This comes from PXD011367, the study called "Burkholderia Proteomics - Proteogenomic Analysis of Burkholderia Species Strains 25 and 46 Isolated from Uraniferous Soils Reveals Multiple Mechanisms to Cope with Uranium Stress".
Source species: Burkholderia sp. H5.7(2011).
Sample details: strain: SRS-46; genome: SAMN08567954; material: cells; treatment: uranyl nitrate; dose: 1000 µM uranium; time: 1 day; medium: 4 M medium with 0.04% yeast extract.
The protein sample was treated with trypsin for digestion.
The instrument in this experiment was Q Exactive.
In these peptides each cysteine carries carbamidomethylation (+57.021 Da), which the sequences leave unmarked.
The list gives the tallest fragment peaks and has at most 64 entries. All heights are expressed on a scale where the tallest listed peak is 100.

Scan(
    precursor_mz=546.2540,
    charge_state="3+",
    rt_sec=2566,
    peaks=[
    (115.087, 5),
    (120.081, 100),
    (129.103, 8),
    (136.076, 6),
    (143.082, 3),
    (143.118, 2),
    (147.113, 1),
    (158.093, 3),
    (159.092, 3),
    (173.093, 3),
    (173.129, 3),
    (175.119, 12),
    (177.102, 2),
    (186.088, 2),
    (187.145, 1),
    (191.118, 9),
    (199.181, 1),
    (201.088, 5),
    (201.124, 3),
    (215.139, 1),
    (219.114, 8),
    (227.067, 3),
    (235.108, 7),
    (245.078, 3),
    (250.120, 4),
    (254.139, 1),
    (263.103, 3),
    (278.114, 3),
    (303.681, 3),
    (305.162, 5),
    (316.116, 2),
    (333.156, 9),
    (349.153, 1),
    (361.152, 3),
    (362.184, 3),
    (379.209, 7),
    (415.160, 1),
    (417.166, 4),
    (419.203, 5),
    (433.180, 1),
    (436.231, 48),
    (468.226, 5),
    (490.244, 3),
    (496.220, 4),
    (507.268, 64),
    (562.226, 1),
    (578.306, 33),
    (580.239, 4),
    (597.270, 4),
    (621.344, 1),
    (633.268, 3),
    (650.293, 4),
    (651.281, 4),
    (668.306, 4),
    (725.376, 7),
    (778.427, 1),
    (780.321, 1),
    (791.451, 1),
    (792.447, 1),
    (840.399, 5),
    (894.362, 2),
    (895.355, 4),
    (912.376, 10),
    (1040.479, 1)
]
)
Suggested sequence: FANYTAEDFAAGGFR
ID confidence: 99%
Modified residues: none; Molecular formula: C75H101N19O23; Precursor mass error: +5.1 ppm; Share of listed intensity explained: 91%; Neutral mass: 1635.740 Da; Residues the ladder does not order: F1-A2, G13-F14
Explained peaks: AA-CO internal at 115.087; imm(F) at 120.081; imm(Y) at 136.076; AA internal at 143.082; y1-NH3+ at 158.093; TA internal at 173.093; y1+ at 175.119; AN internal at 186.088; a2+ at 191.118; AE internal at 201.088; b2+ at 219.114; ED-H2O internal at 227.067; DF-CO internal at 235.108; ED internal at 245.078; NY-CO internal at 250.120; y5++ at 254.139; DF internal at 263.103; NY internal at 278.114; a3+ at 305.162; AED internal at 316.116; b3+ at 333.156; ANY internal at 349.153; y3-NH3+ at 362.184; y3+ at 379.209; TAED internal at 417.166; y4-NH3+ at 419.203; y4+ at 436.231; a4+ at 468.226; y5-NH3+ at 490.244; b4+ at 496.220; y5+ at 507.268; y6+ at 578.306; b5-NH3+ at 580.239; b5+ at 597.270; b6-H2O+ at 650.293; b6-NH3+ at 651.281; b6+ at 668.306; y7+ at 725.376; b7-NH3+ at 780.321; y8+ at 840.399; b8-H2O+ at 894.362; b8-NH3+ at 895.355; b8+ at 912.376; y10+ at 1040.479